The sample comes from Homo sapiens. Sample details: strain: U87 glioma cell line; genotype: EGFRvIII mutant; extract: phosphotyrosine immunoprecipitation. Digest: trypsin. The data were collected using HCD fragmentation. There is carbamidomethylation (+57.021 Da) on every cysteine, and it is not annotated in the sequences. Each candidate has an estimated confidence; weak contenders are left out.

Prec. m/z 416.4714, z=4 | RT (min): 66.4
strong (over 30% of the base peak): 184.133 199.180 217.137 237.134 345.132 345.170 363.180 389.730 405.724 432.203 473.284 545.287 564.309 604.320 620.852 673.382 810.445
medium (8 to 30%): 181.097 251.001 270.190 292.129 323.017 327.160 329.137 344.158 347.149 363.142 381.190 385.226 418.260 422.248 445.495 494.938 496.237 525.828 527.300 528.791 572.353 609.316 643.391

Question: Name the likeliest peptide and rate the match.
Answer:
1. YQMLAFVHKLPCR	99%

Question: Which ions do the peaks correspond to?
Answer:
b(2)+	292.129
y(6)++	405.724
y(3)+	432.203
y(8)++	528.791
y(4)+	545.287
y(9)++	564.309
y(10)++	620.852
y(5)+	673.382
y(6)+	810.445

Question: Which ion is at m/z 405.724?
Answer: m/z 405.724 is assigned as y(6)++, that is, the last 6 residues (HKLPCR), charge 2+.